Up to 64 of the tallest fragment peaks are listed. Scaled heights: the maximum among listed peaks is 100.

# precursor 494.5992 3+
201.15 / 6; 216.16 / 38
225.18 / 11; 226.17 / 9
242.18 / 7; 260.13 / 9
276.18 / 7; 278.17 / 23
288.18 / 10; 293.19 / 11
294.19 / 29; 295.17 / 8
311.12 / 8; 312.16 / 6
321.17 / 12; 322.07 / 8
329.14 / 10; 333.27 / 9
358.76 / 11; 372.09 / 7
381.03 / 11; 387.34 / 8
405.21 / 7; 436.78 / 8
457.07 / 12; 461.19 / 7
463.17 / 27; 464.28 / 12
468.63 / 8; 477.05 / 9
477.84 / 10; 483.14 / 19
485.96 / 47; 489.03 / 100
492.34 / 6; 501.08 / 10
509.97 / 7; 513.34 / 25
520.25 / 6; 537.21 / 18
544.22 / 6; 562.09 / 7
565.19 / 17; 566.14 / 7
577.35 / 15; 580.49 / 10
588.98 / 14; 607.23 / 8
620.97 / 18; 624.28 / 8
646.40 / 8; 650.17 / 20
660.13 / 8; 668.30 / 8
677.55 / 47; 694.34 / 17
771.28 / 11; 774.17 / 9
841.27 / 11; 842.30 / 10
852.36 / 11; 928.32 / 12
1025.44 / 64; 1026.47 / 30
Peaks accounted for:
1025.44,y8
677.55,y11++
1026.47,y8 iso1
513.34,y8++
278.17,y2
537.21,b5-NH3
620.97,y10++
565.19,y4
694.34,y5
577.35,y9++
321.17,b6++
457.07,b4
928.32,y7
225.18,b2-NH3
841.27,y6
329.14,b3
260.13,y2-H2O
311.12,b3-H2O
242.18,b2
566.14,y4 iso1
509.97,b9++
Top hit: KLSKPSFETWMK (99%)
PTMs: none | Elemental formula: C69H108N16O18S | Mass error: +0.6 ppm | Organism: Bacillus subtilis | Precursor neutral mass: 1480.776 Da | Order not shown by the fragments: M11-K12

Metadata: Sampled organism(s): Bacillus subtilis subsp. subtilis NCIB 3610 = ATCC 6051 = DSM 10. Recorded for this sample: strain: NCIB 3610; material: pellicle biofilm cells; time: 28 h. enzyme=trypsin. Which fragmentation method? HCD. Expect fragment mass errors of up to 0.5 m/z.